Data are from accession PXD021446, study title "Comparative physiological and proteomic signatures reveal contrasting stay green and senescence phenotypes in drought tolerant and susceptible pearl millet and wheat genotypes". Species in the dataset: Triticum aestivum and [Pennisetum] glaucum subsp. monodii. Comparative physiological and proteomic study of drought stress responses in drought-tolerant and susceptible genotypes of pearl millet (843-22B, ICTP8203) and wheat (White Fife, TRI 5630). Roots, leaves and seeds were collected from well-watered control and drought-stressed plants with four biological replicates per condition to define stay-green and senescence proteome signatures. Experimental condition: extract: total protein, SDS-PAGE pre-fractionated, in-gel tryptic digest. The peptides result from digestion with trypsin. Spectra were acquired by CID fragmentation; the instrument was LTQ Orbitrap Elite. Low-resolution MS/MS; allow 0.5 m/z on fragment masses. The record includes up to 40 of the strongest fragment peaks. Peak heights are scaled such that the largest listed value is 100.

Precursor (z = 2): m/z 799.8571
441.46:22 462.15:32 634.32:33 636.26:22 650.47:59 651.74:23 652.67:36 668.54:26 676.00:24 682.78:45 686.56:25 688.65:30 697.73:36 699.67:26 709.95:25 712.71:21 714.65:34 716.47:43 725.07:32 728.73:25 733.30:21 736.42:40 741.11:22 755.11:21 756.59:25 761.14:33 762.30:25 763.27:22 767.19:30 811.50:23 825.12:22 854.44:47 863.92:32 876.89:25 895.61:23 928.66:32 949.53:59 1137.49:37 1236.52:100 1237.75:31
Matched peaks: y5 = 462.15; y7 +GM = 650.47; y9 +FM = 928.66; b8 = 949.53; b10 +GM = 1137.49; b11 +V = 1236.52
Ranked matches:
  LLADEEFMGMVGATD: 0.90
Chemical formula: C68H107N15O25S2
Monoisotopic mass: 1597.7004 Da
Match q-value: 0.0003
Measured neutral mass: 1597.700 Da
Order not fixed by the main ion series: L1-E6, F7-M8, G9-M10, G12-D15